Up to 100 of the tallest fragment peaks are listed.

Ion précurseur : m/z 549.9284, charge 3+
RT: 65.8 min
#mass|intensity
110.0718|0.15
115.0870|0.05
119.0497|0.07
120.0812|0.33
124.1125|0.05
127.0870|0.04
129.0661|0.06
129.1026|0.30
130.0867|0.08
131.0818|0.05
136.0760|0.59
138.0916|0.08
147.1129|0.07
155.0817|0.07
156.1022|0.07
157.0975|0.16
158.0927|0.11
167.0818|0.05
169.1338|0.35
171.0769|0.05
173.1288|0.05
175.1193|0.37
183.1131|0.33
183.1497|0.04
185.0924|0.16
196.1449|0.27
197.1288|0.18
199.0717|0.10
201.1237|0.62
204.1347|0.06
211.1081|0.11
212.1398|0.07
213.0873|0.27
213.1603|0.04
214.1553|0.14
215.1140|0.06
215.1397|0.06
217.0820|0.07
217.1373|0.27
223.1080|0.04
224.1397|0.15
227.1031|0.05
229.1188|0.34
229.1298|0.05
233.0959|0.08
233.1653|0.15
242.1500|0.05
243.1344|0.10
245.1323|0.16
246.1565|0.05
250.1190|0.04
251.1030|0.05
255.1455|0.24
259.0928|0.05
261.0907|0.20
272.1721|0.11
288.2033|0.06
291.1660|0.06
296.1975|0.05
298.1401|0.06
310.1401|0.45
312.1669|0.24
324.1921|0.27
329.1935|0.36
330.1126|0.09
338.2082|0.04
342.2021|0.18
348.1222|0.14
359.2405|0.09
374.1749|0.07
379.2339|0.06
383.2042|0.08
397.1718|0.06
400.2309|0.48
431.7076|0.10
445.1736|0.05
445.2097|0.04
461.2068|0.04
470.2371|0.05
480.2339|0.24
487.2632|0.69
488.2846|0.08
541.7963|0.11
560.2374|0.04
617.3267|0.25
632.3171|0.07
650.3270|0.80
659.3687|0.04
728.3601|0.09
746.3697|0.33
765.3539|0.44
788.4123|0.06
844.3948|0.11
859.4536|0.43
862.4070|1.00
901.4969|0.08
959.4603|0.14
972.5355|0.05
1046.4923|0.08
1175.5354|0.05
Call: EVLMESPPDYSAGPR (prob. 99%)
Molecular formula: C71H110N18O25S
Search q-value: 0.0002
From protein: Surfactant protein C (Sftpc, P21841)
Protein positions: 7-21
Organism: Mus musculus
Observed mass: 1646.763 Da
Order not fixed by the main ion series: E1-V2
Peak annotations: 175.1193 -> y1 | 272.1721 -> y2 | 329.1935 -> y3 | 400.2309 -> y4 | 487.2632 -> y5 | 650.3270 -> y6 | 765.3539 -> y7 | 862.4070 -> y8 | 431.7076 -> y8++ | 959.4603 -> y9 | 480.2339 -> y9++ | 1046.4923 -> y10 | 1175.5354 -> y11 | 229.1188 -> b2 | 342.2021 -> b3 | 158.0927 -> y1-NH3 | 255.1455 -> y2-NH3 | 312.1669 -> y3-NH3 | 383.2042 -> y4-NH3 | 470.2371 -> y5-NH3 | 632.3171 -> y6-H2O | 374.1749 -> y7-H2O++ | 844.3948 -> y8-H2O | 211.1081 -> b2-H2O | 324.1921 -> b3-H2O | 201.1237 -> a2 | 127.0870 -> internal GP-CO | 129.0661 -> internal AG | 155.0817 -> internal GP | 157.0975 -> internal SP-CO | 167.0818 -> internal SP-H2O | 185.0924 -> internal SP | 199.0717 -> internal ES-H2O | 213.0873 -> internal PD | 213.1603 -> internal VL | 217.0820 -> internal ES | 217.1373 -> internal LM-CO | 223.1080 -> internal YS-CO | 233.0959 -> internal ME-CO | 245.1323 -> internal LM | 251.1030 -> internal YS | 261.0907 -> internal ME | 310.1401 -> internal PPD | 330.1126 -> internal MES-H2O | 348.1222 -> internal MES | 397.1718 -> internal SPPD | 445.1736 -> internal MESP | 461.2068 -> internal LMES | 560.2374 -> internal PPDYS | 136.0760 -> Imm-Y
Probable second peptide in the scan: QLLEEELAR (2+), giving 242.1500 -> b2 | 246.1565 -> y2 | 359.2405 -> y3 | 488.2846 -> y4 | 617.3267 -> y5 | 746.3697 -> y6 | 859.4536 -> y7 | 972.5355 -> y8

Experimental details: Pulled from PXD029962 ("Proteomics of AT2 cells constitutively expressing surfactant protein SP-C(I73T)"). The sample was taken from Mus musculus. Sample details: strain: C57BL/6J; material: isolated lung alveolar type 2 cells; genotype: Sftpc I73T knock-in (I73T/CreERT). The digestion used trypsin. Fragmentation: HCD; instrument: Q Exactive HF.